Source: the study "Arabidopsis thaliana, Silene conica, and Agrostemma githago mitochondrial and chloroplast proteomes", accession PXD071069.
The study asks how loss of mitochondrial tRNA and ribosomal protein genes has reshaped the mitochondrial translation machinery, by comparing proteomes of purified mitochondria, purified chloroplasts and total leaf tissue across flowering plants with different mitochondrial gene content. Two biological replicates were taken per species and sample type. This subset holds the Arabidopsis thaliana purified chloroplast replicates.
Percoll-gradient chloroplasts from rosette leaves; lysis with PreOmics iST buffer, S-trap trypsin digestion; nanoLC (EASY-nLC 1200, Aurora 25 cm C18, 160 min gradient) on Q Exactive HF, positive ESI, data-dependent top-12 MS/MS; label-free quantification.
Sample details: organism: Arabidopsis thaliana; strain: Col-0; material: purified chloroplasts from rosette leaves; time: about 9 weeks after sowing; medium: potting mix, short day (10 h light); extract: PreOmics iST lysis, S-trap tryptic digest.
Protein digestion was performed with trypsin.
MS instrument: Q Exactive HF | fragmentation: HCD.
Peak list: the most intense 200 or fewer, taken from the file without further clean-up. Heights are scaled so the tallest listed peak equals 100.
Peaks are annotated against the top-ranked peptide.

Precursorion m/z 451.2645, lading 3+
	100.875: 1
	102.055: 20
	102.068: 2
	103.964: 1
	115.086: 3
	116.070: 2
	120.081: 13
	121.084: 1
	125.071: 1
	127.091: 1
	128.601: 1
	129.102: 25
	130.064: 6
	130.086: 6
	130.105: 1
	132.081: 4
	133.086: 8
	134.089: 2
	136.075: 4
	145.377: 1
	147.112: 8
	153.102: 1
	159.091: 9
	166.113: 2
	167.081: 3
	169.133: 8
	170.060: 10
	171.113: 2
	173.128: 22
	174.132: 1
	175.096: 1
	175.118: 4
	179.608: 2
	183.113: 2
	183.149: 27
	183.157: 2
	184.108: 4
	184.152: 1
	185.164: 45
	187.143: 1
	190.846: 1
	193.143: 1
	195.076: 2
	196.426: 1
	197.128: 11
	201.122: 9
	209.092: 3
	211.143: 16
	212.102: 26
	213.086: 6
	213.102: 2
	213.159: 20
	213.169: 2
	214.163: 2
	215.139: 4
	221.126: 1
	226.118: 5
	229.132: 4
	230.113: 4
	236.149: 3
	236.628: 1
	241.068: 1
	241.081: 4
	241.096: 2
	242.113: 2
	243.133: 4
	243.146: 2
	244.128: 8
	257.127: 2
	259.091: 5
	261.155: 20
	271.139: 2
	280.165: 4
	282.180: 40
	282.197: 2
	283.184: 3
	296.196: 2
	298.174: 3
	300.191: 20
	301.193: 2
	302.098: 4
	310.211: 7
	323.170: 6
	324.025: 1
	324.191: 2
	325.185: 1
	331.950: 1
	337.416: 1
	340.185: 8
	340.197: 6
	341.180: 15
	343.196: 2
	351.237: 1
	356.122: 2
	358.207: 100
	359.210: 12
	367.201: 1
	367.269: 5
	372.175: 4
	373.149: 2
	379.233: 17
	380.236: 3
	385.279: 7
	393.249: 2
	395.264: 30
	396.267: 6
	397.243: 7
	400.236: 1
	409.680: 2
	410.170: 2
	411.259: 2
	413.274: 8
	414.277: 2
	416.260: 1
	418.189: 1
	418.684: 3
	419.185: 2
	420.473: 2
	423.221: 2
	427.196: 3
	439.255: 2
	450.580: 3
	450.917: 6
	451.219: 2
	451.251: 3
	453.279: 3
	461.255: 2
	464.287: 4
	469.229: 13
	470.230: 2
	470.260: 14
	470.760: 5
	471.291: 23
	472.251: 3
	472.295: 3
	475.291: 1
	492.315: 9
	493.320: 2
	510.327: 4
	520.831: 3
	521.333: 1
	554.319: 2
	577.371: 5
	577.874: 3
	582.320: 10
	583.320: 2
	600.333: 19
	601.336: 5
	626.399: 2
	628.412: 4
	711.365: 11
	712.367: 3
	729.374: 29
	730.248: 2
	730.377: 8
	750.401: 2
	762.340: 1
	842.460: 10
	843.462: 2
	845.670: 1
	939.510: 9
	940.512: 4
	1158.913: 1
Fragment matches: y1 147.112, y2 261.155, y3 358.207, y3(2+) 179.608, y4 471.291, y4(2+) 236.149, y5 600.333, y6 729.374, y7 842.460, y8 939.510, y8(2+) 470.260, b2 213.159, b3 300.191, b4 413.274, b5 510.327, y1-H2O 129.102, y1-NH3 130.086, y2-H2O 243.146, y2-NH3 244.128, y3-H2O 340.197, y3-NH3 341.180, y4-H2O 453.279, y5-H2O 582.320, y6-H2O 711.365, y8-H2O(2+) 461.255, b3-H2O 282.180, b4-H2O 395.264, b5-H2O 492.315, a2 185.164, a4 385.279, int IS-CO 173.128, int IS-H2O 183.113, int IP-CO 183.149, int PN-CO 184.108, int IS 201.122, int IP 211.143, int PN 212.102, int LE-CO 215.139, int EE-H2O 241.081, int LE 243.133, int EE 259.091, int SIP-H2O 280.165, int SIP 298.174, int LPN 325.185, int PLE 340.185, int LEE 372.175, int ISIP 411.259, int PLEE 469.229, imm E 102.055, y1-H2O+i 130.105, int IS-CO+i 174.132, int IP-CO+i 184.152, b2+i 214.163, b3-H2O+i 283.184, b3+i 301.193, y3+i 359.210, b4-H2O+i 396.267, b4+i 414.277, int PLEE+i 470.230, y8(2+)+i 470.760, y4+i 472.295, b5-H2O+i 493.320, y5-H2O+i 583.320, y5+i 601.336, y6-H2O+i 712.367, y6+i 730.377, y7+i 843.462, y8+i 940.512
Candidates, best first: {"VISIPLEELPNK": 0.99}
PTMs: none | Theoretical neutral mass: 1350.7759 Da | Precursor error: -3.1 ppm | Matched intensity: 72% | Cleavages seen: 10 of 11 | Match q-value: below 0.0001 | Measured neutral mass: 1350.772 Da | Order not fixed by the main ion series: V1-I2